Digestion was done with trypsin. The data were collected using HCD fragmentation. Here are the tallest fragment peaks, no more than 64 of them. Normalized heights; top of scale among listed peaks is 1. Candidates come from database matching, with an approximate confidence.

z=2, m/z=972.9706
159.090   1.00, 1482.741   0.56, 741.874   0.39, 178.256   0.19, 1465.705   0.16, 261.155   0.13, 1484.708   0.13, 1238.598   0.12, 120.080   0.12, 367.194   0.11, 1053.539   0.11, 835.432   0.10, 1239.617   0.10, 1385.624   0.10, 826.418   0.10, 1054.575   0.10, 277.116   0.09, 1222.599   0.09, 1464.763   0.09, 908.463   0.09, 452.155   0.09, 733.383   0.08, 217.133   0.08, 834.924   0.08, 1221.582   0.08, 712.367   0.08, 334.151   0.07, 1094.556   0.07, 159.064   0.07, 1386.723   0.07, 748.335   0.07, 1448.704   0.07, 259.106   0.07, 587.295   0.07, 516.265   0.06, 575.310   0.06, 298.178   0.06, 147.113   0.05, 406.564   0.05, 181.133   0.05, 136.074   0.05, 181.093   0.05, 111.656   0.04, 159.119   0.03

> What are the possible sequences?
* [Acetyl]-SFWPFGQNLNHSNINK | 99%

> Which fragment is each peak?
- imm F, 120.080
- y1+, 147.113
- imm W, 159.090
- b2-H2O+, 259.106
- y2+, 261.155
- b2+, 277.116
- int(FW), 334.151
- y5+, 575.310
- y6+, 712.367
- y13++, 741.874
- y7+, 826.418
- y14++, 834.924
- y14++ 13C, 835.432
- y15++, 908.463
- y9+, 1053.539
- y11-NH3+, 1221.582
- y13-H2O+, 1464.763
- y13-NH3+, 1465.705
- y13+, 1482.741

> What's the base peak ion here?
m/z: 159.090 | Ion: imm W | Description: the immonium ion of tryptophan

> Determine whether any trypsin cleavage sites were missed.
No.

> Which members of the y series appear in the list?
y1, y2, y5, y6, y7, y9, y13, y14 and y15.

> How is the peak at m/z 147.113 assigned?
The annotation at m/z 147.113 is y1+, which stands for the last residue (K), charge 1+.